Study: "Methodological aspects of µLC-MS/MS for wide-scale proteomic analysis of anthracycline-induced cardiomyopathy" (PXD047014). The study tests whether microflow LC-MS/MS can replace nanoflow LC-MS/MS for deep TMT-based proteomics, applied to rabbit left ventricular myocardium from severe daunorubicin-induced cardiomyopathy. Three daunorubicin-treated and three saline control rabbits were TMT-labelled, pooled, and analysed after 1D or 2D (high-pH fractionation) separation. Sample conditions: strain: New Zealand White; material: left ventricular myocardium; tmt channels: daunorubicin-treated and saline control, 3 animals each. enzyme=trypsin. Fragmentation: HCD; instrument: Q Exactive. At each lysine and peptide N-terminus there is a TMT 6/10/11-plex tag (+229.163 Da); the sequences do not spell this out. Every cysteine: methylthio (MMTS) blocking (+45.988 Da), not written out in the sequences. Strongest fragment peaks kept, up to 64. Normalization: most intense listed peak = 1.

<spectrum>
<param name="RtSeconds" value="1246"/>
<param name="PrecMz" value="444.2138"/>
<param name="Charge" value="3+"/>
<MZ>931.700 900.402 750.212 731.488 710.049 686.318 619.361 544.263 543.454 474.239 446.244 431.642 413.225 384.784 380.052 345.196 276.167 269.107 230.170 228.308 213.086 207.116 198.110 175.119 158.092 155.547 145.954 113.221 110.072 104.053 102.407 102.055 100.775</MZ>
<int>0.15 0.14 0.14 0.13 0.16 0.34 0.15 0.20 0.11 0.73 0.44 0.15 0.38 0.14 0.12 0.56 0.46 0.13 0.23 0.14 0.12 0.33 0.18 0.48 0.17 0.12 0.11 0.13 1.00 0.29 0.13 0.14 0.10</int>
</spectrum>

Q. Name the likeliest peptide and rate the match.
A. DEPDTMHTR
How sure: secure, 99%
Next best: nothing close

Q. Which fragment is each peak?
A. 175.119: y1 +R; 276.167: y2 +T; 413.225: y3 +H; 207.116: y3 2+; 544.263: y4 +M; 345.196: b1 +D; 474.239: b2 +E; 686.318: b4 +PD; 158.092: y1-NH3; 198.110: y3-H2O 2+; 900.402: b6-H2O; 446.244: a2; 213.086: internal PD; 269.107: internal MH; 102.055: E immonium; 104.053: M immonium; 110.072: H immonium; 230.170: tag ion